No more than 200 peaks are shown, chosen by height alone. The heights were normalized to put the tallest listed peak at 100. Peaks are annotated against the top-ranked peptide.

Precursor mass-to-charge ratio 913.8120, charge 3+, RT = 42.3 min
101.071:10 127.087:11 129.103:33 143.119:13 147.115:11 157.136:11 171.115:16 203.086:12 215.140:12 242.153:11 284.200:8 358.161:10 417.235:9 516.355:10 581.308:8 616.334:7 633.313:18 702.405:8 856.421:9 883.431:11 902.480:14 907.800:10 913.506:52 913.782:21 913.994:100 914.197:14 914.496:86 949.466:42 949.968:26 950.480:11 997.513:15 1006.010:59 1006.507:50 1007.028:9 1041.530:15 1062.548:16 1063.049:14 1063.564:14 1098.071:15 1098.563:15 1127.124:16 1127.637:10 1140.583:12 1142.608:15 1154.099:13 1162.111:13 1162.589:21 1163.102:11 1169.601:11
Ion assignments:
- 101.07: Imm-Q
- 284.20: internal-LGL
- 417.24: y4
- 616.33: y6
- 883.43: b17-17^2+
- 907.80: parent-18^3+
- 949.47: b18^2+
- 949.97: b18^2+ isotope
- 1006.01: b19^2+
- 1006.51: b19^2+ isotope
- 1041.53: b10
- 1062.55: b20^2+
- 1063.05: b20^2+ isotope
- 1098.07: b21^2+
- 1162.11: b22^2+
Candidates, best first:
1. VSELKGPQSDVKQGDVDDLLAQLGLD: good, 90%
Formula: C117H195N31O44
Theoretical neutral mass: 2738.3974 Da
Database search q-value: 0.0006
Precursor neutral mass: 2738.414 Da

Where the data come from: Recorded for this sample: material: cells; genotype: wild type; treatment: electron donor: ethanol; dose: 20 mM; medium: sulfate basal medium with cobalt and vitamin B12; time: mid-exponential phase. Protease for the digest: trypsin. How were the spectra acquired? On Orbitrap Exploris 480, using HCD.